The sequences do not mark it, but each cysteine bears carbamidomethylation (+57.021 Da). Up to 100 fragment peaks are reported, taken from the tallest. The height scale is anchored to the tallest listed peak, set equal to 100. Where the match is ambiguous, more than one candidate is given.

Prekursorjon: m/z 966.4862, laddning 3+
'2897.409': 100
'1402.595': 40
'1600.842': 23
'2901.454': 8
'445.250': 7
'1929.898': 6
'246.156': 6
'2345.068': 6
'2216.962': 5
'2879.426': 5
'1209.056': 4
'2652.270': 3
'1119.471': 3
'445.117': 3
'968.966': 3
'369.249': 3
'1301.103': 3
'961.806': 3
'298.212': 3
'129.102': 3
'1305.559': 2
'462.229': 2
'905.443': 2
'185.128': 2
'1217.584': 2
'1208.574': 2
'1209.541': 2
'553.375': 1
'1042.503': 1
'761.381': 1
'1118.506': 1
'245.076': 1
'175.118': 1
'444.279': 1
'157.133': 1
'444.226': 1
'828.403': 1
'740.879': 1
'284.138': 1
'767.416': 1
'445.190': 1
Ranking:
1) ALLALAK[Crotonyl]GDRCQDLSVNQDLADTDAR [30%]
2) none of these [70%]
Precursor neutral mass: 2896.437 Da
Peak annotations: 246.156 = y2+; 2345.068 = y20+; 2652.270 = b24+; 369.249 = b4+; 298.212 = b3+; 462.229 = y4+; 185.128 = b2+; 1217.584 = y11+; 1208.574 = y21++; 553.375 = b6+; 761.381 = y7+; 1118.506 = y10+; 175.118 = y1+; 157.133 = a2+; 444.226 = y4-H2O+; 740.879 = b13++

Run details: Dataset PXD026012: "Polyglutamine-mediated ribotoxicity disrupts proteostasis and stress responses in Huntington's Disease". Species in the dataset: Homo sapiens and Mus musculus. The sample: method: HCD, Orbitrap MS/MS peak list (MaxQuant). Peptides were generated by digestion with trypsin. Fragment peaks have been charge-reduced to 1+ wherever their charge could be determined.